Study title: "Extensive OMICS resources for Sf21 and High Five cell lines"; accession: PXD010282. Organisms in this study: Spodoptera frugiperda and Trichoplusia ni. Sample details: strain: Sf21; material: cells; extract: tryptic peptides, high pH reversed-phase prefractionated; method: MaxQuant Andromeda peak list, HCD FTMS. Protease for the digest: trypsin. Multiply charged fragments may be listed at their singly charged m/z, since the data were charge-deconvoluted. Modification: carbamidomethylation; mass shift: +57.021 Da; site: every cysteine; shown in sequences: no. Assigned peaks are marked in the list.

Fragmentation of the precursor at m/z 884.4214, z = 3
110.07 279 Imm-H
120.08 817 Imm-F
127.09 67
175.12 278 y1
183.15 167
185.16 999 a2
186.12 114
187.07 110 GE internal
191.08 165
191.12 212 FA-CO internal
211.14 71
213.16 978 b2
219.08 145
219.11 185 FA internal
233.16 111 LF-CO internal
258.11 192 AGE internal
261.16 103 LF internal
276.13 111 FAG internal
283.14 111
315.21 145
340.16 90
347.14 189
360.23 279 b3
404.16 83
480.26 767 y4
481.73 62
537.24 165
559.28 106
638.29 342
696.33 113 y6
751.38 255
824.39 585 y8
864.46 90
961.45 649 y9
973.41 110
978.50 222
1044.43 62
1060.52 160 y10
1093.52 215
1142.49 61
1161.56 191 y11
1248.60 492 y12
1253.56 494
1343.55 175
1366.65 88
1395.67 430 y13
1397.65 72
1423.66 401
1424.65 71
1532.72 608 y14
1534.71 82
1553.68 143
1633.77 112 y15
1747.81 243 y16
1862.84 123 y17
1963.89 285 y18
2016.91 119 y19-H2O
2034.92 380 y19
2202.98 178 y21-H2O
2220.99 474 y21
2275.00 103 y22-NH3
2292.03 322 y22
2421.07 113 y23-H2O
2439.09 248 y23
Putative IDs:
* VLFAGEATDNTHFSTVHGATDTGFR (firm)
Elemental formula: C116H171N33O39; Calculated monoisotopic mass: 2650.2412 Da; Matched intensity: 71%; Bonds covered: 18 of 24; Precursor neutral mass: 2650.242 Da; Residues whose order the peaks leave open: V1-L2, G5-E6, G18-A19, T20-D21, T22-F24